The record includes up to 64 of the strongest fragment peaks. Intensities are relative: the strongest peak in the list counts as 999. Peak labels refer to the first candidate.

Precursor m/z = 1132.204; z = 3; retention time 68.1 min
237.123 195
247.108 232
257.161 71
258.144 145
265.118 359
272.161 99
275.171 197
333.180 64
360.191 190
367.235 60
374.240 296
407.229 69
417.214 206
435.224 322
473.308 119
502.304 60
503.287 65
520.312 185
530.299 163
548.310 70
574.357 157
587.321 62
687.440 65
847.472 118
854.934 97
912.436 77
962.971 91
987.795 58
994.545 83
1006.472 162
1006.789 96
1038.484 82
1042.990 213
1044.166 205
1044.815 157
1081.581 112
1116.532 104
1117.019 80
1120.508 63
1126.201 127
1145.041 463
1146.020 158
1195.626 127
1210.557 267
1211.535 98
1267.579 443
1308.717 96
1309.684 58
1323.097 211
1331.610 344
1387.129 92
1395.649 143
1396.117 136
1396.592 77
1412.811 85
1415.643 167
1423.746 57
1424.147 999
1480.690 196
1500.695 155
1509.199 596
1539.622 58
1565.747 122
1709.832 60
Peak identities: 275.171 [y2 +QK], 374.240 [y3 +V], 473.308 [y4 +V], 574.357 [y5 +T], 687.440 [y6 +L], 847.472 [y7 +C(+57.02)], 994.545 [y8 +F], 1081.581 [y9 +S], 1195.626 [y10 +N], 1308.717 [y11 +I], 1423.746 [y12 +D], 854.934 [y14^2 +RE], 962.971 [y16^2 +TD], 1042.990 [y17^2 +C(+57.02)], 1116.532 [y18^2 +F], 1145.041 [y19^2 +G], 1210.557 [y20^2 +M], 1267.579 [y21^2 +N], 1331.610 [y22^2 +Q], 1395.649 [y23^2 +Q], 1424.147 [y24^2 +G], 1480.690 [y25^2 +L], 1509.199 [y26^2 +G], 1006.472 [y26^3], 1565.747 [y27^2 +I], 1044.166 [y27^3], 265.118 [b2 +YT], 435.224 [b4 +IG], 548.310 [b5 +L], 257.161 [y2-H2O], 258.144 [y2-NH3], 1323.097 [y22-NH3^2], 1387.129 [y23-NH3^2], 1415.643 [y24-NH3^2], 1500.695 [y26-NH3^2], 247.108 [b2-H2O], 360.191 [b3-H2O], 417.214 [b4-H2O], 530.299 [b5-H2O], 587.321 [b6-H2O], 237.123 [a2], 407.229 [a4], 520.312 [a5], 1126.201 [precursor-H2O^3], 272.161 [int TIG]
Proposed sequence: YTIGLGQQNMGFC(+57.02)TDREDINSFC(+57.02)LTVVQK
Posterior probability: 0.99
Close rivals: -
Matched intensity: 85%
Bond coverage: 24 of 28
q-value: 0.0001
Species: Psylliodes chrysocephalus
Measured neutral mass: 3393.590 Da
Order taken from the database: Y1-T2, T14-D15, R16-E17, Q28-K29

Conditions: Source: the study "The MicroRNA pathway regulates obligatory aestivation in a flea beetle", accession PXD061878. The sample material stems from Psylliodes chrysocephalus. Protease used: trypsin. Run on Q Exactive, fragmented with HCD.